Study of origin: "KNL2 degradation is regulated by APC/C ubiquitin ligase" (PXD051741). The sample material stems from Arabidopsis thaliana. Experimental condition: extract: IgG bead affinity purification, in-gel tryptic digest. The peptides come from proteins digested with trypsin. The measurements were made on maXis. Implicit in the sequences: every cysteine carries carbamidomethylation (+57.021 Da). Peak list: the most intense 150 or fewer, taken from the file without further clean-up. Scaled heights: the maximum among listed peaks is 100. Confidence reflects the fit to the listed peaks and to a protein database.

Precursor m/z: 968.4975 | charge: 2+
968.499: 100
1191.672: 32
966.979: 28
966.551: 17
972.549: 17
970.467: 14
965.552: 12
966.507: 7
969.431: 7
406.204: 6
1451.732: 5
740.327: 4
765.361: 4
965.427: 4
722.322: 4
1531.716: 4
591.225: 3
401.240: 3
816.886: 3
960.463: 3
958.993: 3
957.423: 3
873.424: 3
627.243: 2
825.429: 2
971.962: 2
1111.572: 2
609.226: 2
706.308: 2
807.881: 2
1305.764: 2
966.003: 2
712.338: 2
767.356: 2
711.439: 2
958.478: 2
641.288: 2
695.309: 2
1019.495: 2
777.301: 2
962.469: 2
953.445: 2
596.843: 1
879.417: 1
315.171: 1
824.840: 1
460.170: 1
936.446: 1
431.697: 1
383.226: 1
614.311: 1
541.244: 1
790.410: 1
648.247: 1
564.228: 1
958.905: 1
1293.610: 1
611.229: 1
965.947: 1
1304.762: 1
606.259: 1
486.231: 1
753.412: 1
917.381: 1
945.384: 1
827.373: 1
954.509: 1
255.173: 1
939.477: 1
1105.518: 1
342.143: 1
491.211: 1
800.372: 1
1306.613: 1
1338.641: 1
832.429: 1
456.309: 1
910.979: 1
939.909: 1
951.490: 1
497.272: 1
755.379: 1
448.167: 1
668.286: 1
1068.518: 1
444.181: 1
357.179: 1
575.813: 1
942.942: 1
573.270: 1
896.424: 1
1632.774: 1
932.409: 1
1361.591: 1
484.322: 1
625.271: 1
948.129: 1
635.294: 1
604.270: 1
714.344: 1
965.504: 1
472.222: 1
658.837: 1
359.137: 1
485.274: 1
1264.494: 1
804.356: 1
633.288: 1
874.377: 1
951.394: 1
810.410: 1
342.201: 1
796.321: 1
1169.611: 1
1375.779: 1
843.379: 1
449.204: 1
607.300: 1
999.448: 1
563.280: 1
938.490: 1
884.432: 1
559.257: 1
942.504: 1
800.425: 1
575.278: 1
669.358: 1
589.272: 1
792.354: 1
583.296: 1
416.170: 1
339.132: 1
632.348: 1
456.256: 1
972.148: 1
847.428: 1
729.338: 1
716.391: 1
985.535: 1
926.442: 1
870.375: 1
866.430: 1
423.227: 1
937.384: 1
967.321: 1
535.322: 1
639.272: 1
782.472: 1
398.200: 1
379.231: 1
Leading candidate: DLQKPWGPPVISPDSGSR [highly likely]
PTMs: none
Formula: C86H134N24O27
Precursor mass error: -2.4 ppm
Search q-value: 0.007
Observed mass: 1934.980 Da
Order not fixed by the main ion series: L2-Q3, P5-G7, P8-D14, S15-R18
Marked peaks:
- 406.204: y4+
- 1111.572: y11+
- 1451.732: y14+ +PWG
- 790.410: y15++ +K
- 910.979: y17++ +LQ
- 357.179: b3+ +DLQ
- 485.274: b4+ +K
- 825.429: b7+ +PWG
- 800.425: b15-H2O++
- 968.499: p++